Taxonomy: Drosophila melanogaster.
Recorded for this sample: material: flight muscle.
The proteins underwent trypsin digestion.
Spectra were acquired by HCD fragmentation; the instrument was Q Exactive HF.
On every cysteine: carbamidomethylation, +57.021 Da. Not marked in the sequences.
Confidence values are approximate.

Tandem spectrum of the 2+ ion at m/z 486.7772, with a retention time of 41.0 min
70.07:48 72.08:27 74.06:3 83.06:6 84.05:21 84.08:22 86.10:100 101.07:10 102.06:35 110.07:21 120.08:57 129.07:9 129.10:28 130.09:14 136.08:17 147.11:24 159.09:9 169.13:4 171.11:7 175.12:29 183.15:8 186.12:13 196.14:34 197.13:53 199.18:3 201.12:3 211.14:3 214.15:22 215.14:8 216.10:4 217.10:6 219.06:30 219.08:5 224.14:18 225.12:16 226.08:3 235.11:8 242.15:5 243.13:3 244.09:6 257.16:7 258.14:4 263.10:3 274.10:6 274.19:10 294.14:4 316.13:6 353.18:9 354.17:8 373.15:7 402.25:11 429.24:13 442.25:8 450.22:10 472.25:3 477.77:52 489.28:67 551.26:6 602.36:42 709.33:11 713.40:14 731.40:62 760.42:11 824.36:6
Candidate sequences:
1. QLELSQVR: 0.99
PTMs: none
Calculated monoisotopic mass: 971.5400 Da
Error: -0.2 ppm
Cleavages seen: 6 of 7
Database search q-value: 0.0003
Measured neutral mass: 971.540 Da
Peptide ends: one end was not made by the enzyme
Order not fixed by the main ion series: Q1-L2
Ions assigned: 86.10 imm. L/I, 489.28 y4, 731.40 y6, 477.77 prec-H2O++, 602.36 y5, 102.06 imm. E, 175.12 y1, 72.08 imm. V, 214.15 a2, 84.05 imm. E-H2O, 224.14 b2-H2O, 225.12 b2-NH3, 713.40 y6-H2O, 402.25 y3, 101.07 a1, 274.19 y2, 353.18 b3-H2O, 215.14 LE-CO internal, 354.17 b3-NH3, 257.16 y2-NH3, 242.15 b2, 216.10 SQ internal, 243.13 LE internal, 201.12 LS internal, 472.25 y4-NH3